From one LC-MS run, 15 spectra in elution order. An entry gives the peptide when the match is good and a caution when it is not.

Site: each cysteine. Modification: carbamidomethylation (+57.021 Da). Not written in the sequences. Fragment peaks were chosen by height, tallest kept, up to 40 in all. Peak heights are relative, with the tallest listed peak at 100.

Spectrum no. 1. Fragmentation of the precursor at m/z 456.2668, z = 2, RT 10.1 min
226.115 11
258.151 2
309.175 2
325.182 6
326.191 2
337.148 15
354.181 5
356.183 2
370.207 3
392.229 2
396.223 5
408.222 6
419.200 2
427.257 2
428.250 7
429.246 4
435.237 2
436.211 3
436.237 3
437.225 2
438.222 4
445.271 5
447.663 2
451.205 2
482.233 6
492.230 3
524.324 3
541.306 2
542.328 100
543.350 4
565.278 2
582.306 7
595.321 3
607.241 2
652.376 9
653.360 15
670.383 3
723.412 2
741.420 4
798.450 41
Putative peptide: LGAQPQVAK (very strong, 99%)
Chemical formula: C40H70N12O12
Measured neutral mass: 910.519 Da
Fragment matches:
b(4) 370.207
internal-PQVA 396.223
y(4)-NH3 428.250
y(4) 445.271
y(5) 542.328
b(6) 595.321
y(6)-NH3 653.360
y(6) 670.383
y(7) 741.420
y(8) 798.450

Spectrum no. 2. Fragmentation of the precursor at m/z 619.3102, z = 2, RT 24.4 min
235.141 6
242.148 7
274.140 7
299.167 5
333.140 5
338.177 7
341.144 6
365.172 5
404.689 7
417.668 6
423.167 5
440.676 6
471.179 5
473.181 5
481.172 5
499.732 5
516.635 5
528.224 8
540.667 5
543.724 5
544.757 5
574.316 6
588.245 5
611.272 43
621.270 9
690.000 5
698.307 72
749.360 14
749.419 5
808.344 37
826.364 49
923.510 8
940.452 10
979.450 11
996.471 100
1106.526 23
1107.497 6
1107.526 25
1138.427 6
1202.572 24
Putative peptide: LQGLQSGSEYR (very strong, 99%)
Chemical formula: C52H84N16O19
Measured neutral mass: 1236.606 Da
Fragment matches:
b(2) 242.148
b(3) 299.167
y(2) 338.177
y(6)-NH3^2+ 341.144
y(7)-H2O^2+ 404.689
y(5) 611.272
y(6) 698.307
y(7)-H2O 808.344
y(7) 826.364
y(9)-NH3 979.450
y(9) 996.471
y(10)-H2O 1106.526
y(10)-NH3 1107.497
y(10)-H2O iso1 1107.526

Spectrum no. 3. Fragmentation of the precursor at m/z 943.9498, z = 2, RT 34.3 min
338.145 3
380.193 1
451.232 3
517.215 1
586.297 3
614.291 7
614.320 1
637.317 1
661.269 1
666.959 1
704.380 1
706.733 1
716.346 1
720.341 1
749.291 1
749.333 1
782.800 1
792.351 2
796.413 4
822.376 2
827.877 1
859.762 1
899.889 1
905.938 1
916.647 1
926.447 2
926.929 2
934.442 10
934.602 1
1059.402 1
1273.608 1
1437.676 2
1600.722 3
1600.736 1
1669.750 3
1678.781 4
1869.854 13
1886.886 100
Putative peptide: AHEIYPDDDKVCSLPK (strong, 90%)
Chemical formula: C82H127N21O28S
Measured neutral mass: 1885.885 Da
Fragment matches:
b(3) 338.145
b(4) 451.232
y(5)-H2O 586.297
b(5) 614.291
y(11)^2+ 637.317
b(14)^2+ 822.376
y(11) 1273.608
y(14) 1678.781
prec 1886.886

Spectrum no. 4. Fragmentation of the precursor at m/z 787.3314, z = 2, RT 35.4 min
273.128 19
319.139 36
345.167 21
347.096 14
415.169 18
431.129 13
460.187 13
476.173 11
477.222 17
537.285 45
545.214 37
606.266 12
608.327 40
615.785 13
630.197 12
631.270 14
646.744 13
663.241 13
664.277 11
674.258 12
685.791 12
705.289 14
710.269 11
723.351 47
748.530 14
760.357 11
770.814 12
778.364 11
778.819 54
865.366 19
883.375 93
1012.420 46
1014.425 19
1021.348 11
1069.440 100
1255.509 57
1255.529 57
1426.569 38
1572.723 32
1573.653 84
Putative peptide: FGNWGECDATTSTK (very strong, 99%)
Chemical formula: C66H96N18O25S
Measured neutral mass: 1572.648 Da
Fragment matches:
b(3) 319.139
internal-GNWG 415.169
y(5) 537.285
b(5)-NH3 545.214
y(6) 608.327
b(6)-NH3 674.258
y(13)-NH3^2+ 705.289
y(7) 723.351
prec-NH3^2+ 778.819
y(8)-H2O 865.366
y(8) 883.375
y(9) 1012.420
y(10) 1069.440
y(11) 1255.529
y(13) 1426.569
prec 1573.653

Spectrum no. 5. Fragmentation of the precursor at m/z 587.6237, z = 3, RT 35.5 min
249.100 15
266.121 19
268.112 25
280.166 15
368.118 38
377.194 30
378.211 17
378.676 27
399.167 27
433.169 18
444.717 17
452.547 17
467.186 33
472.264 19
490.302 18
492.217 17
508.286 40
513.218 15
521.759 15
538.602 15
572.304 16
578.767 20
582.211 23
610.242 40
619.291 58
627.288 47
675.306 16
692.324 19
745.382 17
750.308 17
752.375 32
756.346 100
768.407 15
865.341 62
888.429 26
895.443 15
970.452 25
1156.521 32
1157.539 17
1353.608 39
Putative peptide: EHKIPWDVHDDIEK (strong, 90%)
Chemical formula: C79H117N21O25
Measured neutral mass: 1759.849 Da
Fragment matches:
b(2)-H2O 249.100
internal-HDD 368.118
b(3)-H2O 377.194
y(6)^2+ 378.676
internal-PWD 399.167
b(7)-H2O^2+ 444.717
internal-DVHD 467.186
b(4) 508.286
y(9)^2+ 578.767
y(5) 619.291
y(10)^2+ 627.288
y(6) 756.346
b(7)-H2O 888.429
y(8) 970.452
y(9) 1156.521

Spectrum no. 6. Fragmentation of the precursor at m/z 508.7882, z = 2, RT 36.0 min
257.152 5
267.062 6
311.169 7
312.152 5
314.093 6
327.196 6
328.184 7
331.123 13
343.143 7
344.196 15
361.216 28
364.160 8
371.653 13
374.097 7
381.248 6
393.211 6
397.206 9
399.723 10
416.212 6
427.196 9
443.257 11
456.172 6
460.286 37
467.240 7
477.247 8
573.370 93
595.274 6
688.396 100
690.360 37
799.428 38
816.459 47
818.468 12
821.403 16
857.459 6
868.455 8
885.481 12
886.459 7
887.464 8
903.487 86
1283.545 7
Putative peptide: LSQDLVSVR (very strong, 99%)
Chemical formula: C43H77N13O15
Measured neutral mass: 1015.562 Da
Fragment matches:
b(3)-H2O 311.169
b(3)-NH3 312.152
internal-DLV 328.184
internal-SQD 331.123
y(3)-NH3 344.196
y(3) 361.216
y(7)-H2O^2+ 399.723
y(4)-NH3 443.257
y(4) 460.286
y(5) 573.370
y(6) 688.396
y(7)-NH3 799.428
y(7) 816.459
y(8)-H2O 885.481
y(8)-NH3 886.459
y(8) 903.487

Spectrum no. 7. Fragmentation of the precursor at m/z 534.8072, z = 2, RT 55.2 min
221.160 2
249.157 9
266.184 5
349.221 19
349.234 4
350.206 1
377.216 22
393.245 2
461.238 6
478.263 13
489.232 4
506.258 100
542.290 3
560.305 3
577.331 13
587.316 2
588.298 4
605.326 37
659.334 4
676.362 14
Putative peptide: TFKELGVFK (weak, 60%)
Measured neutral mass: 1067.600 Da
Fragment matches:
a(3) 349.221
b(3) 377.216
y(3) 393.245
a(4) 478.263
b(4)-NH3 489.232
b(4) 506.258
b(6)-NH3 659.334
b(6) 676.362

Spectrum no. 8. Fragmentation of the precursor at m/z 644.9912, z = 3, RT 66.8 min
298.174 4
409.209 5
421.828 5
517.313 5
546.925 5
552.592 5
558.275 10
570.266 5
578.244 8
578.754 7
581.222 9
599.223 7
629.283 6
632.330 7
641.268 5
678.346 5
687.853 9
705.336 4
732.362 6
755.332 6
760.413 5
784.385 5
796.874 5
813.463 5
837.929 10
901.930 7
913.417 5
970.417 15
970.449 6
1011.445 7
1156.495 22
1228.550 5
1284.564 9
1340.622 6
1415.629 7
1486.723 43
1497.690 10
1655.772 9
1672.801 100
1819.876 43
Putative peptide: IFWNTRPEEQDWAIK (very strong, 99%)
Chemical formula: C90H129N23O25
Measured neutral mass: 1931.952 Da
Fragment matches:
y(4) 517.313
y(9)^2+ 558.275
y(5) 632.330
y(11)-NH3^2+ 678.346
y(6) 760.413
y(14)-NH3^2+ 901.930
y(12) 1486.723
b(13)-H2O 1655.772
y(13) 1672.801
y(14) 1819.876

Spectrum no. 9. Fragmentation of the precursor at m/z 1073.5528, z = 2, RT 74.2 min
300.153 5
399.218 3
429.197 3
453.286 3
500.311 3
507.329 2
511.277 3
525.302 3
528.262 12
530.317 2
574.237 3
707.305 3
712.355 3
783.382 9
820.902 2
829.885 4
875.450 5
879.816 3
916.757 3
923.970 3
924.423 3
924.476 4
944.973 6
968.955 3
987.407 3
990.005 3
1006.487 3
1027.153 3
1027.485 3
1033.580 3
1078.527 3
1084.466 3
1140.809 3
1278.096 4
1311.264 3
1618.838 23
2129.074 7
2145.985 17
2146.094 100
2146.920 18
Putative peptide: AVEVEPSASNLNTNDVFVLK (strong, 90%)
Chemical formula: C94H152N24O33
Measured neutral mass: 2145.091 Da
Fragment matches:
b(3) 300.153
b(4) 399.218
b(5) 528.262
b(7) 712.355
b(8) 783.382
y(17)^2+ 923.970
y(17)^2+ iso1 924.476
y(15) 1618.838
prec 2146.094

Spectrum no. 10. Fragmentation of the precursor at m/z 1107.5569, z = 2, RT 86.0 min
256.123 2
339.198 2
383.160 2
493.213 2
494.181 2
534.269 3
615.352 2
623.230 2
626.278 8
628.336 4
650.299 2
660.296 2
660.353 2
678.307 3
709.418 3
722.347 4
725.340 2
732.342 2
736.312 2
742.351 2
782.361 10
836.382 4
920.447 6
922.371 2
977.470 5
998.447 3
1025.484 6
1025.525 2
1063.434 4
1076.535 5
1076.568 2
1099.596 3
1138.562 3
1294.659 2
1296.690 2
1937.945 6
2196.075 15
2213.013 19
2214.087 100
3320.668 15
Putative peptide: LYWADTGLGVIGSVGVDGSGYK (strong, 90%)
Chemical formula: C101H152N24O32
Measured neutral mass: 2213.099 Da
Fragment matches:
b(4) 534.269
y(6) 626.278
y(7) 725.340
b(6)-H2O 732.342
y(8) 782.361
b(8) 920.447
b(9) 977.470
y(11) 1025.484
b(10) 1076.535
y(12) 1138.562
y(14) 1294.659
y(20) 1937.945
prec 2214.087

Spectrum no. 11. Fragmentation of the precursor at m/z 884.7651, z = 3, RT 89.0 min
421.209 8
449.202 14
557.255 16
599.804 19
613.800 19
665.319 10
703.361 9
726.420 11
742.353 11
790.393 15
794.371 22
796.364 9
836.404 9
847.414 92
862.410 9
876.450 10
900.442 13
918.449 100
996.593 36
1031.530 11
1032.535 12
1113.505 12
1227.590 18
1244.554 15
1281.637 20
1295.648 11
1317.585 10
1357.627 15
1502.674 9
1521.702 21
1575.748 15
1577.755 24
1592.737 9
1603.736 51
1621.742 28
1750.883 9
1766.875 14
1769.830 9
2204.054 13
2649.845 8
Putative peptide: LGDYINWHNLMYTIAGSAQVEEK (strong, 90%)
Chemical formula: C119H178N30O37S
Measured neutral mass: 2651.273 Da
Fragment matches:
a(4) 421.209
b(4) 449.202
b(9)^2+ 557.255
b(10)^2+ 613.800
y(6) 703.361
y(7) 790.393
y(8) 847.414
b(7) 862.410
y(9)-H2O 900.442
y(9) 918.449
y(10) 1031.530
y(10) iso1 1032.535
b(9) 1113.505
y(12) 1295.648
b(11) 1357.627
b(12)-H2O 1502.674
b(13)-H2O 1603.736
b(13) 1621.742
y(19) 2204.054

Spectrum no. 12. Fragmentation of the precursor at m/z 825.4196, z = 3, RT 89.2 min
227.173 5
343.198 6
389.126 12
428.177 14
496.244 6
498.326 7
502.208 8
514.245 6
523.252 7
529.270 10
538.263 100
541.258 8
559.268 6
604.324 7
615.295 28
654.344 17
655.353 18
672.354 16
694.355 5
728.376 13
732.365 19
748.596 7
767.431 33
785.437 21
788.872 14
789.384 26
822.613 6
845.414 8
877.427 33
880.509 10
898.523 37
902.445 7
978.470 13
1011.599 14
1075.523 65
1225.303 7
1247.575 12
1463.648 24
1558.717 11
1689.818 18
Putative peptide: EGTASILILLTDGDPTSGETNIEK (strong, 90%)
Chemical formula: C105H176N26O42
Measured neutral mass: 2473.237 Da
Fragment matches:
internal-IL 227.173
b(5)-H2O 428.177
y(10)-H2O^2+ 529.270
y(10)^2+ 538.263
b(6)-H2O 541.258
b(6) 559.268
y(5) 604.324
y(12)-H2O^2+ 615.295
b(7)-H2O 654.344
b(7) 672.354
b(8)-H2O 767.431
b(8) 785.437
y(15)^2+ 788.872
y(16)^2+ 845.414
y(8) 877.427
b(9)-H2O 880.509
b(9) 898.523
y(9) 978.470
b(10) 1011.599
y(10) 1075.523
y(12) 1247.575
y(14) 1463.648
y(15)-H2O 1558.717
y(16) 1689.818

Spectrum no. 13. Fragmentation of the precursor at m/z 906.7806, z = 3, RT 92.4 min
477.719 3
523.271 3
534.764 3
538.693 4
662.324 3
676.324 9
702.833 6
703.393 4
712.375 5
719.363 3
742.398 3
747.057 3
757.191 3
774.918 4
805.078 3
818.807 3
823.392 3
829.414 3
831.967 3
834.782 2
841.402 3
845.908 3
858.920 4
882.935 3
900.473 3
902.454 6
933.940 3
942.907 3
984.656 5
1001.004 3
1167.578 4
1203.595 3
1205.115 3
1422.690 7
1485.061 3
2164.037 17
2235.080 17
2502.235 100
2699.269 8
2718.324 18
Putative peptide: SEPAVADCIQRPVDLIFMLDGSER (strong, 90%)
Chemical formula: C116H188N32O39S2
Measured neutral mass: 2717.320 Da
Fragment matches:
y(8)^2+ 477.719
y(6) 676.324
y(20)^2+ 1167.578
y(18) 2164.037
y(19) 2235.080
y(22) 2502.235
prec 2718.324

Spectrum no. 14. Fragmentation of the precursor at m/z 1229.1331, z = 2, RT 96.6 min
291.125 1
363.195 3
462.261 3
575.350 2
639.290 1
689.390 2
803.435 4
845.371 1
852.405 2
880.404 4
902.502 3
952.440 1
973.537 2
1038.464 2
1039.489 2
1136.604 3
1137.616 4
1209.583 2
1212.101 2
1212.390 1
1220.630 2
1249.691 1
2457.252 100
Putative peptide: YLDSTSNVASGIIYAVNNIVTSR (very strong, 99%)
Chemical formula: C107H173N29O37
Measured neutral mass: 2456.252 Da
Fragment matches:
y(3) 363.195
y(4) 462.261
y(5) 575.350
y(6) 689.390
y(7) 803.435
a(8) 852.405
b(8) 880.404
y(8) 902.502
y(9) 973.537
b(10) 1038.464
y(10) 1136.604
y(10) iso1 1137.616
prec-NH3^2+ 1220.630
y(11) 1249.691
prec 2457.252

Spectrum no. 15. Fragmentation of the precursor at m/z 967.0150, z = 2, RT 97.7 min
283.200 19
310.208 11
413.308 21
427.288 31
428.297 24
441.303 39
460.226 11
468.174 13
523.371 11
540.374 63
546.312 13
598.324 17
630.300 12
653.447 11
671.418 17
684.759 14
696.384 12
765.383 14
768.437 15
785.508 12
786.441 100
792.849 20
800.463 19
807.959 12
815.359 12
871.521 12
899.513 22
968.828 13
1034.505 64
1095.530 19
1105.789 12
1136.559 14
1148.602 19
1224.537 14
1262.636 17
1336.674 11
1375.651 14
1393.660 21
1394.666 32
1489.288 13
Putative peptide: ITLLVMDIPTALFNEDK (strong, 90%)
Chemical formula: C88H145N19O27S
Measured neutral mass: 1932.015 Da
Fragment matches:
b(3)-H2O 310.208
a(4) 413.308
internal-TLLV 427.288
b(4) 441.303
y(8)-H2O^2+ 460.226
b(5) 540.374
b(6) 671.418
y(6) 765.383
b(7)-H2O 768.437
b(7) 786.441
b(8) 899.513
y(9) 1034.505
y(11) 1262.636
y(12)-H2O 1375.651
y(12) 1393.660
y(12) iso1 1394.666

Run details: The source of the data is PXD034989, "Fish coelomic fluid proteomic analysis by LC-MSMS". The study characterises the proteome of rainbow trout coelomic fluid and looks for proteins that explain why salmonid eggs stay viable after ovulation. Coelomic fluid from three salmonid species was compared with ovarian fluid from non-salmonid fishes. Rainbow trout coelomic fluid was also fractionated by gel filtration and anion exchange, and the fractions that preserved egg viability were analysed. The proteins were cleaved with trypsin. Source instrument: timsTOF Pro.